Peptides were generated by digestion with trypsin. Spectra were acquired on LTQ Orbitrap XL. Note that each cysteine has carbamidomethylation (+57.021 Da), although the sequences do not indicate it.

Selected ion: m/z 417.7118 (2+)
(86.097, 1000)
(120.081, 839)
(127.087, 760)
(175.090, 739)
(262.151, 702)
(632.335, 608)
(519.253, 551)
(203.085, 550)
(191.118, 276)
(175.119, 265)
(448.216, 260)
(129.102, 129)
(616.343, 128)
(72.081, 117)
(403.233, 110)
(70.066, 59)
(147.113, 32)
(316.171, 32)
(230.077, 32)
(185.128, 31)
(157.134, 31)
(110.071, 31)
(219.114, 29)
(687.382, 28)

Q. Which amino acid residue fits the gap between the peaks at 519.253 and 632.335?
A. gap=113.082; residue=leucine or isoleucine (L/I); residue mass=113.084

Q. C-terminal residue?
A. Arginine [R].

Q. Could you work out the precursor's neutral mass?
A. Using (m/z − 1.00728) × 2, the mass is 833.409 Da.

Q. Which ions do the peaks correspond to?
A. 86.097 (imm L/I), 157.134 (int(LA-CO)), 175.090 (a(2)), 175.119 (y(1)), 185.128 (int(LA)), 203.085 (b(2)), 262.151 (y(2)), 316.171 (b(3)), 448.216 (y(4)), 519.253 (y(5)), 632.335 (y(6))

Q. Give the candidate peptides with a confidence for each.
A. AMLAADSR, 0.99